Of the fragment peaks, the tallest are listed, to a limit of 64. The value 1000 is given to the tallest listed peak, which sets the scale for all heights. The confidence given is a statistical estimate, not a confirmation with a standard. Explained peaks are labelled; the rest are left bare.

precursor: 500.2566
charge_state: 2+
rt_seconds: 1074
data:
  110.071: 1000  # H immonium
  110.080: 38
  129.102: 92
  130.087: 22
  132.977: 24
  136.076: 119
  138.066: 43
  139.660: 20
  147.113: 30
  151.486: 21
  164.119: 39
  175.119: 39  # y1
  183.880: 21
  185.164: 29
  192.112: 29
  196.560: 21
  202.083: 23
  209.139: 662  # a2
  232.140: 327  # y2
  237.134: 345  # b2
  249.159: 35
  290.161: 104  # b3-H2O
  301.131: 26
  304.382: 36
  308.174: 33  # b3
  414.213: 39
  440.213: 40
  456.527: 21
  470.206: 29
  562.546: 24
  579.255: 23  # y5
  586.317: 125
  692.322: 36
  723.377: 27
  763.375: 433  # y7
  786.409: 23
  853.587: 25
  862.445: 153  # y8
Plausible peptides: {"HVALMTDGR": "98%"}
Modifications: none
Molecular formula: C41H70N14O13S
Precursor error: +1.9 ppm
Matched intensity: 75%
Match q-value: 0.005
Measured neutral mass: 998.499 Da
Stretches of unproven order: M5-D7

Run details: Taxon: Prorocentrum donghaiense. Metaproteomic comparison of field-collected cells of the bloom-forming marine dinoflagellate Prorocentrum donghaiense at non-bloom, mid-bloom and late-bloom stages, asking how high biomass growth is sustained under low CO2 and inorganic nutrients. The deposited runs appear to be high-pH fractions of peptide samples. Digestion protease: trypsin. Tandem mass spectra were obtained on Q Exactive HF by means of HCD fragmentation.